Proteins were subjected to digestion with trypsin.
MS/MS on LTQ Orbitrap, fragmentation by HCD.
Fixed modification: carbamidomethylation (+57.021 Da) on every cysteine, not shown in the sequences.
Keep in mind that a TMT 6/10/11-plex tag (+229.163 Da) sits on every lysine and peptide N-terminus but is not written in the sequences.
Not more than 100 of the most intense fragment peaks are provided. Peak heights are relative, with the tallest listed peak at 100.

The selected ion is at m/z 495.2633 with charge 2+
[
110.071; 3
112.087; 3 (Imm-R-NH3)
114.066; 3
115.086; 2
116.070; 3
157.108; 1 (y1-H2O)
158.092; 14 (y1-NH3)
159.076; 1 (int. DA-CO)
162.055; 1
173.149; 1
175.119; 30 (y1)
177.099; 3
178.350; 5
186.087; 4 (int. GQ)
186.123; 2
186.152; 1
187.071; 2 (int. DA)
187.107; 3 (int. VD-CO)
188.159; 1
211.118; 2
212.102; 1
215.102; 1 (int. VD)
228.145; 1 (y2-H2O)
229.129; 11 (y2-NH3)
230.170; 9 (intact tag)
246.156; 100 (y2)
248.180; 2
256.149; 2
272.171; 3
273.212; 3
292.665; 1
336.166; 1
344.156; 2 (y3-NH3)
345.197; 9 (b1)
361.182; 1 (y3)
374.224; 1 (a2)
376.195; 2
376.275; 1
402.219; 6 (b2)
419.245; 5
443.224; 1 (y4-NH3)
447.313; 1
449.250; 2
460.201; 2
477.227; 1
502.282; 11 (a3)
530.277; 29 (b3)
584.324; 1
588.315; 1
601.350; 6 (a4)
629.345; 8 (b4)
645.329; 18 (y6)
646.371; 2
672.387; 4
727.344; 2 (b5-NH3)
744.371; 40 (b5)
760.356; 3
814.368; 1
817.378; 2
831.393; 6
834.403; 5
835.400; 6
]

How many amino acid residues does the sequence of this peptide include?
A total of 7 residues.

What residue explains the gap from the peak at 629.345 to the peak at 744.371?
Here the gap is 115.026, a match for aspartate (D) with its residue mass of 115.027.

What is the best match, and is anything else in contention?
1. DGQVDAR, 99%

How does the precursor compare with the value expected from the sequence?
That is an error of -2.0 ppm, since the calculated m/z is 495.2643.

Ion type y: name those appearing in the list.
y1, y2, y3 and y6.

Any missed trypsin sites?
Count: 0.

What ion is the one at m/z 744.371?
The ion b5 accounts for m/z 744.371: the first 5 residues (DGQVD), charge 1+.